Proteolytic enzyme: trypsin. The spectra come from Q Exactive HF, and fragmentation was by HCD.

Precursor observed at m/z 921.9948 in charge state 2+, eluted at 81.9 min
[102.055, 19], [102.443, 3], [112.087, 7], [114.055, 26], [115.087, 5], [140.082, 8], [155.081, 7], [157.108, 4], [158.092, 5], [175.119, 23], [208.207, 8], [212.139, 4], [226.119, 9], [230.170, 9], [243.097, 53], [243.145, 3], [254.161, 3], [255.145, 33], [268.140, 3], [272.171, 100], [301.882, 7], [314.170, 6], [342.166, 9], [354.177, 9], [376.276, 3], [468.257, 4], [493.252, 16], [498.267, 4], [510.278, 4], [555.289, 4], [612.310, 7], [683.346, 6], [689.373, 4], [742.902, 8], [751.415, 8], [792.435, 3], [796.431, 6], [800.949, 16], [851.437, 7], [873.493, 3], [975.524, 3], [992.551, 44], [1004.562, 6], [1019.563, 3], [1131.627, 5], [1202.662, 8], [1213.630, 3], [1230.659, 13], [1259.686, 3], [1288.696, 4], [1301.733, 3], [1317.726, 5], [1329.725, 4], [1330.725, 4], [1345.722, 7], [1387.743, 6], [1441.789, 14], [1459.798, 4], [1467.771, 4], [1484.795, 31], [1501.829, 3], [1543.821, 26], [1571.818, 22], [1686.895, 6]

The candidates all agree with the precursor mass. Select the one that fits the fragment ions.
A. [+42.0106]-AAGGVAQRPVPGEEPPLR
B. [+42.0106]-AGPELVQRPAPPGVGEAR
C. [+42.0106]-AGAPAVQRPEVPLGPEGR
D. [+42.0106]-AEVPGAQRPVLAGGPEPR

D, i.e. [+42.0106]-AEVPGAQRPVLAGGPEPR. Matched b and y ions stand at 2 for A, 2 for B, 2 for C and 18 for D.

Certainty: very high
Fragment matches: 272.17 = y2+ | 243.10 = b2+ | 992.55 = y10+ | 255.15 = y2-NH3+ | 1484.80 = y15-NH3+ | 114.06 = b1+ | 1543.82 = a16+ | 175.12 = y1+ | 1571.82 = b16+ | 102.06 = E immonium | 800.95 = y16++ | 342.17 = b3+ | 354.18 = PGAQ internal | 226.12 = PGA internal | 742.90 = y15-NH3++ | 751.42 = y15++ | 155.08 = PG internal | 1345.72 = b14+ | 112.09 = R-NH3 immonium | 612.31 = y6+ | 851.44 = b8+ | 683.35 = y7+ | 1387.74 = y14-NH3+ | 796.43 = y8+ | 314.17 = a3+ | 1317.73 = a14+ | 158.09 = y1-NH3+ | 1131.63 = y11-NH3+ | 157.11 = y1-H2O+ | 555.29 = y5+ | 498.27 = y4+ | 1330.73 = y13-NH3+ | 510.28 = PGAQR internal | 1288.70 = b13+ | 792.44 = y16-NH3++ | 254.16 = y2-H2O+ | 1259.69 = y12-NH3+ | 1501.83 = y15+ | 975.52 = y10-NH3+